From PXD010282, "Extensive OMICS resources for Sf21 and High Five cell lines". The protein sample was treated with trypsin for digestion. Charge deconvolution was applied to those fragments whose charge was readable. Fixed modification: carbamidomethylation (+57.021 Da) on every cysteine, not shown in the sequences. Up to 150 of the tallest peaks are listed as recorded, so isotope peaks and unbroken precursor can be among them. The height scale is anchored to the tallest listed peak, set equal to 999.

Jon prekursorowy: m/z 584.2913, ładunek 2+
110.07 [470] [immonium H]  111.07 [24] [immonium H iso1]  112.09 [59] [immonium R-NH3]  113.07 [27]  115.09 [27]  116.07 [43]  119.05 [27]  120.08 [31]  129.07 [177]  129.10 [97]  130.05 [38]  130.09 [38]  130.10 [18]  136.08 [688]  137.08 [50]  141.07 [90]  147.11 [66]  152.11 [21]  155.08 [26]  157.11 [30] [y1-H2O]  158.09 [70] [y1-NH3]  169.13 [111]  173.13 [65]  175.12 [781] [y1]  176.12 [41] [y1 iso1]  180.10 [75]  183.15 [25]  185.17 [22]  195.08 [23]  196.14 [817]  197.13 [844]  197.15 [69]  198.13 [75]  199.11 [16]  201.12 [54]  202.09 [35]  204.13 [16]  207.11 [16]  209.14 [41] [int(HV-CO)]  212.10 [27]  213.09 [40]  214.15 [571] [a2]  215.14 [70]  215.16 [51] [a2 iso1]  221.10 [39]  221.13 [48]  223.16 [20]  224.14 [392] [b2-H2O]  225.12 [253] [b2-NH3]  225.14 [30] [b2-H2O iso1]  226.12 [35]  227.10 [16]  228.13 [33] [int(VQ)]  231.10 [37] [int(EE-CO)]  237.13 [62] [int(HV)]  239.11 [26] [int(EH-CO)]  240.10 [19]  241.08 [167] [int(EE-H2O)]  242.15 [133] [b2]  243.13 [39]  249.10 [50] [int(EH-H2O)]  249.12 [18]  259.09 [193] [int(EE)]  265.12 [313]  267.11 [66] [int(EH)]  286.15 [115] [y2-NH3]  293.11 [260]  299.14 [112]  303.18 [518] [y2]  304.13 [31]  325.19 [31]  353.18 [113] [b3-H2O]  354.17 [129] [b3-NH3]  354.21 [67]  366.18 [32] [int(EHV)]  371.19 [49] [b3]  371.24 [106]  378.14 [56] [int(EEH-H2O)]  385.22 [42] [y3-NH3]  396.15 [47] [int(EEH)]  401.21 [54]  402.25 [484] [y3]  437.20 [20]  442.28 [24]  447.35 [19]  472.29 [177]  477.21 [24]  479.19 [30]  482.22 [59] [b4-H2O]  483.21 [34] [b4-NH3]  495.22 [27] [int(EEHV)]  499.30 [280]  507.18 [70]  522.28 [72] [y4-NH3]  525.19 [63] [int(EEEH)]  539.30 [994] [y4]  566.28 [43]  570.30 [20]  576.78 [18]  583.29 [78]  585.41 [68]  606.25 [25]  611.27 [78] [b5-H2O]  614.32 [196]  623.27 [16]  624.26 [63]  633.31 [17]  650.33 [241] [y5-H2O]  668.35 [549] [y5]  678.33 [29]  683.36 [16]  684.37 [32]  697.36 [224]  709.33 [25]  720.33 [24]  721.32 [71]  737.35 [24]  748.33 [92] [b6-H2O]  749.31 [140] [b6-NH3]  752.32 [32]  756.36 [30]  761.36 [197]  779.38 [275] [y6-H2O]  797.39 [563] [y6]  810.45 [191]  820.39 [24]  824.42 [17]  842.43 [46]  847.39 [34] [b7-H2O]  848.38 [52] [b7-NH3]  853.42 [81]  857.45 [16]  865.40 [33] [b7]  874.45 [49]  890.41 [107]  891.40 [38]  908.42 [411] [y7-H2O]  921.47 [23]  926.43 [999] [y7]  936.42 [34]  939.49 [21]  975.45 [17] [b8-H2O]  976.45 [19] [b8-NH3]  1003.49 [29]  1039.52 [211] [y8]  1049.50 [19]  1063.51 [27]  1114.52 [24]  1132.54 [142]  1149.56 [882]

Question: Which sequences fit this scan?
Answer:
- QLEEEHVQR (confidence 0.99)

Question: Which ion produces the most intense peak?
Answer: The annotation at m/z 926.43 is y7, which stands for the last 7 residues (EEEHVQR), charge 1+.

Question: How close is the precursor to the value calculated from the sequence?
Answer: Calculated m/z: 584.2913; error: 0.0 ppm.